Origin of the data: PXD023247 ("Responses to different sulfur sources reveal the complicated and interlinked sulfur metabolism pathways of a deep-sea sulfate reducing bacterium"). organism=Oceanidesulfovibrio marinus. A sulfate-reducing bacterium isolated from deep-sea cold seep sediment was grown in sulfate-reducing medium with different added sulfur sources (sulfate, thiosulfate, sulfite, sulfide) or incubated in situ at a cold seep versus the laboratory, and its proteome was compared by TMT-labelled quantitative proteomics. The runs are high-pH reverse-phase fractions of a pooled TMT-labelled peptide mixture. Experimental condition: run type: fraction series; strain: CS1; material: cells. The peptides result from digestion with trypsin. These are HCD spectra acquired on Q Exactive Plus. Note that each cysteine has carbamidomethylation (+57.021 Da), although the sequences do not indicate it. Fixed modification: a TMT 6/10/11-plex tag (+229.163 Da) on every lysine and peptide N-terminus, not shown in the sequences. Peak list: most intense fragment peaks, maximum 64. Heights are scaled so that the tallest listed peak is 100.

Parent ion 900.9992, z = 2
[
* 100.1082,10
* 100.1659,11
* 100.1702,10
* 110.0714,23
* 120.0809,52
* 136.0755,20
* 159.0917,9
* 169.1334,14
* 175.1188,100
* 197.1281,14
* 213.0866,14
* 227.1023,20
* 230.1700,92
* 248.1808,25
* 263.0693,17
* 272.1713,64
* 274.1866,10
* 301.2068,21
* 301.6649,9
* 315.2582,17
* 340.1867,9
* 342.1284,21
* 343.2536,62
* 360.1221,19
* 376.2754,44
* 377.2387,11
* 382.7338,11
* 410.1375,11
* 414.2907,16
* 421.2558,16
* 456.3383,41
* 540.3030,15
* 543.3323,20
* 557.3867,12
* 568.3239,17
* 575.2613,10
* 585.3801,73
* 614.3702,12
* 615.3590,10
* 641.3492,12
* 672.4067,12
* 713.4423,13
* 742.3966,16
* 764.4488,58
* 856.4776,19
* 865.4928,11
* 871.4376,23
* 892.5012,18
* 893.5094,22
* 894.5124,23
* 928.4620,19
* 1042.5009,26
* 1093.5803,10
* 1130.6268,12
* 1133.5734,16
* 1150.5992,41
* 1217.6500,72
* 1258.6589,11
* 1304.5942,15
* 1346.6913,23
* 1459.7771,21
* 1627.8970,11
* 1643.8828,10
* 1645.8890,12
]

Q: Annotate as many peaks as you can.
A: 175.1188 y1; 615.3590 y6; 1258.6589 y12; 301.2068 b1; 414.2907 b2; 543.3323 b3; 614.3702 b4; 713.4423 b5; 871.4376 y8-NH3; 230.1700 whole tag

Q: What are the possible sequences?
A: ALEAVAECLGGVLNR (99%)
Probable second peptide in the scan: LLEPYGVEVLGLDR (2+, m/z 901.52): 456.3383 b2; 585.3801 b3; 672.4067 y6; 1130.6268 b8; 1217.6500 y11; 1346.6913 y12; 1459.7771 y13